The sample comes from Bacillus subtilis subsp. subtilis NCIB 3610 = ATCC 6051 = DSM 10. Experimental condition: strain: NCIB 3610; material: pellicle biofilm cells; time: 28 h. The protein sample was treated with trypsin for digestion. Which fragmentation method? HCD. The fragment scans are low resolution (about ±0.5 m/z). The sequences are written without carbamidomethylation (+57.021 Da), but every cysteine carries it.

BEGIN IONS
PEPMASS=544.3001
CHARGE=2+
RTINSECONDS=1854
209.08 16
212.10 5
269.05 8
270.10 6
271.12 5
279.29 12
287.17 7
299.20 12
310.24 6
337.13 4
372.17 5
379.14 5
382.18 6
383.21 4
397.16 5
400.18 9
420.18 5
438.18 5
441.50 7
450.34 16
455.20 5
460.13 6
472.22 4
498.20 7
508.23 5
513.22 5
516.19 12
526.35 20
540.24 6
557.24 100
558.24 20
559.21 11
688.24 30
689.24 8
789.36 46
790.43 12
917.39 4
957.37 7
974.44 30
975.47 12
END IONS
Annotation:
m/z 460.13: y4
m/z 557.24: y5
m/z 279.29: y5 2+
m/z 688.24: y6
m/z 789.36: y7
m/z 917.39: y8
m/z 974.44: y9
m/z 299.20: b3
m/z 400.18: b4
m/z 540.24: y5-NH3
m/z 450.34: y8-H2O 2+
m/z 957.37: y9-NH3
m/z 382.18: b4-H2O
m/z 513.22: b5-H2O
m/z 372.17: a4
m/z 558.24: y5 M+1
m/z 689.24: y6 M+1
m/z 790.43: y7 M+1
m/z 975.47: y9 M+1
Sequence: IGQTMPTALR [99%]
Mods: none
Elemental formula: C46H82N14O14S
Calculated mass: 1086.5856 Da
Matched intensity: 69%
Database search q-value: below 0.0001
Protein's organism: Bacillus subtilis
Residues the ladder does not order: T7-R10